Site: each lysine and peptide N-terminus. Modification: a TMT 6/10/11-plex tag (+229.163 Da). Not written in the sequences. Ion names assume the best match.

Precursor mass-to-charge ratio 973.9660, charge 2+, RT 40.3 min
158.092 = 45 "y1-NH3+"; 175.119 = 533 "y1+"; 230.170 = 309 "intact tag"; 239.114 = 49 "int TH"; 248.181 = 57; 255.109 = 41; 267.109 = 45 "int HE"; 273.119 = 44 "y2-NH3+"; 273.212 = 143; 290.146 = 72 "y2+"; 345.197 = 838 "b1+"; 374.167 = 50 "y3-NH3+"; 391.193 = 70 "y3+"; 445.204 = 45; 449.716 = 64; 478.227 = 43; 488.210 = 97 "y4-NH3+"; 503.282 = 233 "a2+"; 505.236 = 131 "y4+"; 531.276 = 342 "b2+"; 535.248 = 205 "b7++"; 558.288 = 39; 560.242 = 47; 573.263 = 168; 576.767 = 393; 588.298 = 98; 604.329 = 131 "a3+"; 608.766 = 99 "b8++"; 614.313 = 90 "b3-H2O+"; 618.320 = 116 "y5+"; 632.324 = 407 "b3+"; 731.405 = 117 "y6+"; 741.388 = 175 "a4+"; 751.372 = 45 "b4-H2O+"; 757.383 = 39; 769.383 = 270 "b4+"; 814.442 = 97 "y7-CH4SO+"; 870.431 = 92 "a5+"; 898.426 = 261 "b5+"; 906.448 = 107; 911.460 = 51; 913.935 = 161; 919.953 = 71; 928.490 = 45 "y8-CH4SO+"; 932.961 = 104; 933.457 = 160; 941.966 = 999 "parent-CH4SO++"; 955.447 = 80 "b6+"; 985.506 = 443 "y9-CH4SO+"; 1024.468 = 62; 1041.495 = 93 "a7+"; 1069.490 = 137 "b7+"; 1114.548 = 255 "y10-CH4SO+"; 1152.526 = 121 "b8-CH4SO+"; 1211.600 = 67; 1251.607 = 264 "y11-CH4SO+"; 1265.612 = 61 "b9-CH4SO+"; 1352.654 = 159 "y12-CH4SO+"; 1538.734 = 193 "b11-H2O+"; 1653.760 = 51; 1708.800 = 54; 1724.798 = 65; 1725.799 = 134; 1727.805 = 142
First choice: DWTHEGNM(+15.99)IINTDR
Probability: 99%
Modified residues: oxidation on M8
Molecular formula: C79[13C]4H128N23[15N]O28S
Mass error: +1.0 ppm
Matched intensity: 76%
Cleavages seen: 13 of 13
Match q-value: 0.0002
Protein match: Bent, isoform F (bt, D1YSG0)
Species: Drosophila melanogaster
Order not fixed by the main ion series: none

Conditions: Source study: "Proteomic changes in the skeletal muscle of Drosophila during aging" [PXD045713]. The origin of the sample is Drosophila melanogaster. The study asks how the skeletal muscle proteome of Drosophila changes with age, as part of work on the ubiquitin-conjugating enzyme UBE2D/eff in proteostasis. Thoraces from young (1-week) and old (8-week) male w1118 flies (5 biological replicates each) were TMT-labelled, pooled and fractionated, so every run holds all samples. Experimental condition: run type: fraction series; strain: w1118; material: thorax (skeletal muscle), male; mixed conditions: age 1 week and 8 weeks; fraction: 11. enzyme=trypsin. The measurements used Orbitrap Fusion as the mass spectrometer and HCD for fragmentation.